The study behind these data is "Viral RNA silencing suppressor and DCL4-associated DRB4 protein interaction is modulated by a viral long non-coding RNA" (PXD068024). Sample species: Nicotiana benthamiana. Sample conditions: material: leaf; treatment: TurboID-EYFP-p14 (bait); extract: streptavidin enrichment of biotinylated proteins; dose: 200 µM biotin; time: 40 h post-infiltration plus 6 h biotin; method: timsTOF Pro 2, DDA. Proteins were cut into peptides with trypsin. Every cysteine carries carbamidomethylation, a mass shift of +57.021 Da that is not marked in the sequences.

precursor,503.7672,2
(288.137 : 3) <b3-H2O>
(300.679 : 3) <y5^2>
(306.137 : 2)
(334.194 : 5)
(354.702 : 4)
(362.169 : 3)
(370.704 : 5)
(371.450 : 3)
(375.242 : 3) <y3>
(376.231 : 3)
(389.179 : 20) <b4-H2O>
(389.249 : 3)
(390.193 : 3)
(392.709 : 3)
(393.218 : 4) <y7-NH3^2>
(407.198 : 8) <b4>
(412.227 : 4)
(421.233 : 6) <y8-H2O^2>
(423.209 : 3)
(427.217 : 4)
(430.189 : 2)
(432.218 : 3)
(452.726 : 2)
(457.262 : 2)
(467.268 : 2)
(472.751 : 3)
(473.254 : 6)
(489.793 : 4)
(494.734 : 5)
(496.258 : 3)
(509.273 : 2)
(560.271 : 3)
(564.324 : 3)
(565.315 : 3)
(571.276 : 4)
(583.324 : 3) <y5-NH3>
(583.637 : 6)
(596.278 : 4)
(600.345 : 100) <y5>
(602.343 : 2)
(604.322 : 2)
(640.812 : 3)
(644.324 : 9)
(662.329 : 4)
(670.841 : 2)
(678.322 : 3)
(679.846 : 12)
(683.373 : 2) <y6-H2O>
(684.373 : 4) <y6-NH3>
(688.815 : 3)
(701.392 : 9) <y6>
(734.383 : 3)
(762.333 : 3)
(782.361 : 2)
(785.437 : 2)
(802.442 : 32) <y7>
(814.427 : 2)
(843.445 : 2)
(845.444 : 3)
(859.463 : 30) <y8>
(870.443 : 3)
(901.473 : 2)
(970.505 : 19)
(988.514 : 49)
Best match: FGTTPQSIR (99%)
Modifications: none; Elemental formula: C44H71N13O14; Precursor error: -4.5 ppm; Explained intensity: 50%; Order taken from the database: P5-Q6, S7-R9